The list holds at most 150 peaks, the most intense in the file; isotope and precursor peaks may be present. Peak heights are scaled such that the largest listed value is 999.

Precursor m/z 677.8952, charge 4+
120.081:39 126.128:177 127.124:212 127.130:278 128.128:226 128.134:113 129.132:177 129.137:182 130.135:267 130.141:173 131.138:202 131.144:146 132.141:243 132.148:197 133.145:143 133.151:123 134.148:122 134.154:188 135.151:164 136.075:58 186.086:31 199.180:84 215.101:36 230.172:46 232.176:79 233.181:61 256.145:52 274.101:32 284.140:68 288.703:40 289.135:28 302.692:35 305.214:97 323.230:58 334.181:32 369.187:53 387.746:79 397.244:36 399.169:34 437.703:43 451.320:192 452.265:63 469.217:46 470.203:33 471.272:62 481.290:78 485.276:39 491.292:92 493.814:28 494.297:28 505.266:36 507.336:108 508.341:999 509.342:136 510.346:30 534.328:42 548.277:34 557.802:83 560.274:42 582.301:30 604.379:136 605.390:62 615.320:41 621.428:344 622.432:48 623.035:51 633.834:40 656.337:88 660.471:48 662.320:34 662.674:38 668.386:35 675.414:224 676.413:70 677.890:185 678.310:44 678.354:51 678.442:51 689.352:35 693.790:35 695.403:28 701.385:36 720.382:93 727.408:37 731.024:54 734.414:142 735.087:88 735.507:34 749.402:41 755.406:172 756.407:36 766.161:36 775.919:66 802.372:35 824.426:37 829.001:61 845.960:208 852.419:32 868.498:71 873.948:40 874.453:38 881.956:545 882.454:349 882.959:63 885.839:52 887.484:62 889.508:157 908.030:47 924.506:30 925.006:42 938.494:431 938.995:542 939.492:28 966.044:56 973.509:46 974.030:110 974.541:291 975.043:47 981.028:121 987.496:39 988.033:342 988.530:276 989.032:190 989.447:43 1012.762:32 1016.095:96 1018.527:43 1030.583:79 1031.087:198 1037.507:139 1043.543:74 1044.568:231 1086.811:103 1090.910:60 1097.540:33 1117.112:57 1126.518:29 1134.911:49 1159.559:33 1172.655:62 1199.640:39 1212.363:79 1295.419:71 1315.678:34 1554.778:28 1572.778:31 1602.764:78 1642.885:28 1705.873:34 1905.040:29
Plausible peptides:
1. (+304.21)-WLAVDYENVRPDIVLLGK(+304.21) (prob. 0.99)
Mods: a TMTpro tag on the N-terminus and a TMTpro tag on K18
Precursor error: -1.5 ppm
Bonds covered: 12 of 17
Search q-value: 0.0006
Precursor neutral mass: 2707.552 Da
Peak annotations:
126.128	reporter ion
127.124	reporter ion
127.130	reporter ion
128.128	reporter ion
128.134	reporter ion
129.132	reporter ion
129.137	reporter ion
130.135	reporter ion
130.141	reporter ion
131.138	reporter ion
131.144	reporter ion
132.141	reporter ion
132.148	reporter ion
133.145	reporter ion
133.151	reporter ion
134.148	reporter ion
134.154	reporter ion
135.151	reporter ion
136.075	Imm-Y
305.214	cleaved tag
369.187	internal-RPD
451.320	y1
491.292	b1
508.341	y2
509.342	y2 isotope
510.346	y2 2nd isotope
604.379	b2
621.428	y3
622.432	y3 isotope
675.414	b3
676.413	b3 isotope
775.919	b10++
829.001	y12++
881.956	b12++
882.454	b12++ isotope
882.959	b12++ 2nd isotope
889.508	b5
938.494	b13++
938.995	b13++ isotope
939.492	b13++ 2nd isotope
988.033	b14++
988.530	b14++ isotope
989.032	b14++ 2nd isotope
1044.568	b15++

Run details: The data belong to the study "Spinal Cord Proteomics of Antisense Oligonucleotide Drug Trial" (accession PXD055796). The sample was prepared from Homo sapiens. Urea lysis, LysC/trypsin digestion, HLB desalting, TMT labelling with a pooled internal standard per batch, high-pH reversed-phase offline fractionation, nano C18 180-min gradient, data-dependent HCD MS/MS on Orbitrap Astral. The sample: run type: fraction series; material: spinal cord tissue; extract: high-pH reversed-phase peptide fraction; fraction: 24. Enzymatic digestion was performed using trypsin. The peptide ions were fragmented by HCD; the mass spectrometer was Orbitrap Astral.